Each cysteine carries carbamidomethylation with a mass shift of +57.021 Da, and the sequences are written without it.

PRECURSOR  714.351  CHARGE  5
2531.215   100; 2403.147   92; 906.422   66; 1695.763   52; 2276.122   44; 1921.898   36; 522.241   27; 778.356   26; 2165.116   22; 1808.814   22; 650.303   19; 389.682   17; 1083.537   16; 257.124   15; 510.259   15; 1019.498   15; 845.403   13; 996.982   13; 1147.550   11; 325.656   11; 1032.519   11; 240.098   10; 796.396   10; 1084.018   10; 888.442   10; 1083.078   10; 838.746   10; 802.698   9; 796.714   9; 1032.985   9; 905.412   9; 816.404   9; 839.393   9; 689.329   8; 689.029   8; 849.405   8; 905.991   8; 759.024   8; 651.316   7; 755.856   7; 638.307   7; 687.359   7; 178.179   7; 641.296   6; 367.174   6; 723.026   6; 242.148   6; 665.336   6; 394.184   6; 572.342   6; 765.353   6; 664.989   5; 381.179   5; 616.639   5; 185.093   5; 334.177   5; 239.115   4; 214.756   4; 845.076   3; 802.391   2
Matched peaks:
755.856 y12++
1695.763 y14 +GQ
1808.814 y15 +L
1921.898 y16 +L
996.982 y17++ +A
664.989 y17+++
1032.519 y18++ +A
394.184 b3 +HQQ
522.241 b4 +Q
650.303 b5 +Q
325.656 b5++
778.356 b6 +Q
389.682 b6++
906.422 b7 +Q
1019.498 b8 +L
510.259 b8++
1147.550 b9 +Q
638.307 b10++ +Q
839.393 y14-H2O++
2276.122 y20-NH3
2403.147 y21-H2O
2531.215 y22-H2O
242.148 internal QL
257.124 internal QQ
Top candidate: HQQQQQQLQQQTAALLGQHEQHVTNYAM[Oxidation]HK
Match probability: 90%
Formula: C150H235N51O49S
Calculated mass: 3566.7185 Da
Share of listed intensity explained: 69%
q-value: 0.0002
From protein: Box A-binding factor (srp, P52172)
Species: Drosophila melanogaster
Precursor neutral mass: 3566.719 Da
Order taken from the database: H1-Q3, Q11-T12, G17-Q18, H19-K30

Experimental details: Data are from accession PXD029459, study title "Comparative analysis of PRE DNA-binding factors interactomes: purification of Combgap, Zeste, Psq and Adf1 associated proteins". Sample from Drosophila melanogaster. Experimental condition: strain: S2 cells; material: nuclear extract; extract: immunoprecipitation eluate. Protease for the digest: trypsin. The instrument was Orbitrap Fusion Lumos.